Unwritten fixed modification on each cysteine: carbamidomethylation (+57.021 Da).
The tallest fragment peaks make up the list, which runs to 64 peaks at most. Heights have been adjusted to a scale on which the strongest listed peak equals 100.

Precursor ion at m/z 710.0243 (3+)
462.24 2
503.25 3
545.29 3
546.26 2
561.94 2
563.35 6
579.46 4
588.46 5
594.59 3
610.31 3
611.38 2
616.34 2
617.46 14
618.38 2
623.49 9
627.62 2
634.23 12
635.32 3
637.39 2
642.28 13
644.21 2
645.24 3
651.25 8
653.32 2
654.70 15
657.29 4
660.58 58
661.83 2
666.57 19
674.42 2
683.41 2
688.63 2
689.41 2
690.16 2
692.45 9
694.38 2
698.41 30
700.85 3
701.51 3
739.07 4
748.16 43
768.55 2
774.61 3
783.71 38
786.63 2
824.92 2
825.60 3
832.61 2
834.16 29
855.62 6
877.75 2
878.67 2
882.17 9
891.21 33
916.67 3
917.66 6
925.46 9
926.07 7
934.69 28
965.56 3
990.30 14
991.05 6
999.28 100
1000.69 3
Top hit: FFTKTEELNREVATNSEL
ID confidence: confident
PTMs: none | Monoisotopic mass: 2127.0484 Da | Precursor error: +1.2 ppm | Organism: Homo sapiens | Observed mass: 2127.051 Da | Order not shown by the fragments: T3-E11
Peaks accounted for:
- y4, 462.24
- y5-H2O, 545.29
- y5, 563.35
- y11++ or b16+++, 623.49
- y6, 634.23
- y6 isotope, 635.32
- b17+++, 666.57
- b11++, 698.41
- b12++, 748.16
- b13++, 783.71
- b14++, 834.16
- b15-H2O++, 882.17
- b15++, 891.21
- y16++, 917.66
- b16-H2O++, 925.46
- b16++, 934.69
- b17++, 999.28

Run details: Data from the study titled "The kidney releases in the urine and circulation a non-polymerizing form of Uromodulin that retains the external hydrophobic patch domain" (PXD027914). Organism of origin: Homo sapiens. Experimental condition: method: Orbitrap Fusion Lumos, chymotrypsin digest, CID. Cleaved with chymotrypsin. Fragmentation = CID. Fragments were measured at unit resolution, so match them within 0.5 m/z.